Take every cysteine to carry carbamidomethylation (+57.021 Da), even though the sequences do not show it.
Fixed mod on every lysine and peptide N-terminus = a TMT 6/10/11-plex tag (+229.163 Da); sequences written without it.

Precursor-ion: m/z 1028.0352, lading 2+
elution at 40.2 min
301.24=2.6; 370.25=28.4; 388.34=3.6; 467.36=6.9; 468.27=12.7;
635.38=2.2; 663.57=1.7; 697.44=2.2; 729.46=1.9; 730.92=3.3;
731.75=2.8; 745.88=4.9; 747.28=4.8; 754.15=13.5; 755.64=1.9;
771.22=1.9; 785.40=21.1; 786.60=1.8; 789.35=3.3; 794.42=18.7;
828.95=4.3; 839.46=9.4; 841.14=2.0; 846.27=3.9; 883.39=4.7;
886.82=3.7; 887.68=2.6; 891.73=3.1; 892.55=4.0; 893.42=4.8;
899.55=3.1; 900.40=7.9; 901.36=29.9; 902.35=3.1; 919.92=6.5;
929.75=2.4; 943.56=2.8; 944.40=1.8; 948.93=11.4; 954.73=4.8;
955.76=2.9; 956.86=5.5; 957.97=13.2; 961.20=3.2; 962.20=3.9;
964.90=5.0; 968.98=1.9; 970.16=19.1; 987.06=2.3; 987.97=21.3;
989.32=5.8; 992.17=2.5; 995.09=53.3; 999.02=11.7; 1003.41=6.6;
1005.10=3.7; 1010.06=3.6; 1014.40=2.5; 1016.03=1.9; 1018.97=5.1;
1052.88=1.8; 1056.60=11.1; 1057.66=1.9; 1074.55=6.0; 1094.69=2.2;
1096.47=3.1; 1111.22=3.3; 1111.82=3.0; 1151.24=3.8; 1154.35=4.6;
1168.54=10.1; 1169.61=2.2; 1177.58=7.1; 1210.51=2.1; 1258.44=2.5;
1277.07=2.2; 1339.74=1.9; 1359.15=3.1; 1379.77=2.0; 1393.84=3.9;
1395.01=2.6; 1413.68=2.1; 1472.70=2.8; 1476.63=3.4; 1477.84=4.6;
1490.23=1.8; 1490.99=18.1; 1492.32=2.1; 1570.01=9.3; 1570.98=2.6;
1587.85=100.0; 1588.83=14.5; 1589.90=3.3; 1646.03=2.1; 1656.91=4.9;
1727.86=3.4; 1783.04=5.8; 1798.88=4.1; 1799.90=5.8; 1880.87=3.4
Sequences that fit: {"AS[Phospho]PPPQGPLPGPPGALHR": "firm"}
Modifications: phosphorylation on S2
Formula: C87[13C]4H145N25[15N]O26P
Calculated monoisotopic mass: 2054.0666 Da
Mass error: -5.2 ppm
From protein: OTU domain-containing protein 5 (OTUD5, Q96G74)
Residues: 63-80
Observed mass: 2054.056 Da
Order taken from the database: P5-Q6, G7-L9, P10-G11, P12-H17
Peak identities: 301.24: b(1); 370.25: b(2)-H3PO4; 467.36: b(3)-H3PO4; 468.27: b(2); 697.44: y(14)++; 729.46: y(7)-H2O; 745.88: y(15)++; 747.28: y(7); 789.35: b(6)-H3PO4; 794.42: y(16)++; 828.95: y(17)-H3PO4++; 846.27: b(7)-H3PO4; 901.36: y(9); 902.35: y(9) 13C; 943.56: b(8)-H3PO4; 1056.60: b(9)-H3PO4; 1057.66: b(9)-H3PO4 13C; 1094.69: y(11)-NH3; 1168.54: y(12); 1169.61: y(12) 13C; 1210.51: b(11)-H3PO4; 1393.84: y(14); 1395.01: y(14) 13C; 1490.99: y(15); 1587.85: y(16); 1588.83: y(16) 13C; 1646.03: b(16)-H3PO4; 1656.91: y(17)-H3PO4; 1783.04: b(17)-H3PO4; 1880.87: b(17)

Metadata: The biological material was derived from Homo sapiens. The study examines how short (3 h) amino acid withdrawal remodels the phosphoproteome of cytosolic and nuclear fractions of HEK293T cells. Fractionated samples from fed and starved cells were combined by TMT labelling, enriched for phosphopeptides and split into high-pH fractions. The sample: strain: HEK293T; material: cells; extract: phosphopeptide enrichment (Fe-NTA); fraction: 6. Proteolytic enzyme: trypsin. Spectra were acquired by CID fragmentation; the instrument was Orbitrap Fusion Lumos. Fragment m/z values are accurate only to about 0.5.